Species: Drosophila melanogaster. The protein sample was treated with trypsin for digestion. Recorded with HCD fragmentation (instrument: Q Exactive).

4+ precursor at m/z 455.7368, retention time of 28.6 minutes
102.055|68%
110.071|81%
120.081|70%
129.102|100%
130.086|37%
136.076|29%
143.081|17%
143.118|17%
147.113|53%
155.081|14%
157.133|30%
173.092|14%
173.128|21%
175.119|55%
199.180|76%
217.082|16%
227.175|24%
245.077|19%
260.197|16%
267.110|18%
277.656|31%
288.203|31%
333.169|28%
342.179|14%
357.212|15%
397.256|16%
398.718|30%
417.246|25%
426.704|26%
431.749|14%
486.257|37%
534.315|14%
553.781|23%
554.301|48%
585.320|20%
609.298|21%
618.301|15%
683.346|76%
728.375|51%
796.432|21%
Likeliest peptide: KLDEVEDEAEKHHIK, 0.99
Elemental formula: C78H126N22O28
Calculated mass: 1818.9112 Da
Mass error: +3.8 ppm
Matched intensity: 40%
Protein match: rRNA biogenesis protein RRP36 (Dmel\CG8461, Q9VFJ1)
Protein's organism: Drosophila melanogaster
Precursor neutral mass: 1818.918 Da
Fragment annotation:
102.055|68% "imm. E"
110.071|81% "imm. H"
120.081|70% "?"
129.102|100% "y1-H2O"
130.086|37% "y1-NH3"
136.076|29% "?"
143.081|17% "?"
143.118|17% "?"
147.113|53% "y1"
155.081|14% "?"
157.133|30% "?"
173.092|14% "?"
173.128|21% "?"
175.119|55% "?"
199.180|76% "?"
217.082|16% "?"
227.175|24% "?"
245.077|19% "?"
260.197|16% "y2"
267.110|18% "?"
277.656|31% "?"
288.203|31% "?"
333.169|28% "?"
342.179|14% "?"
357.212|15% "b3"
397.256|16% "y3"
398.718|30% "?"
417.246|25% "?"
426.704|26% "?"
431.749|14% "y7²⁺"
486.257|37% "b4"
534.315|14% "y4"
553.781|23% "y9²⁺"
554.301|48% "?"
585.320|20% "b5"
609.298|21% "y10-H2O²⁺"
618.301|15% "y10²⁺"
683.346|76% "?"
728.375|51% "?"
796.432|21% "?"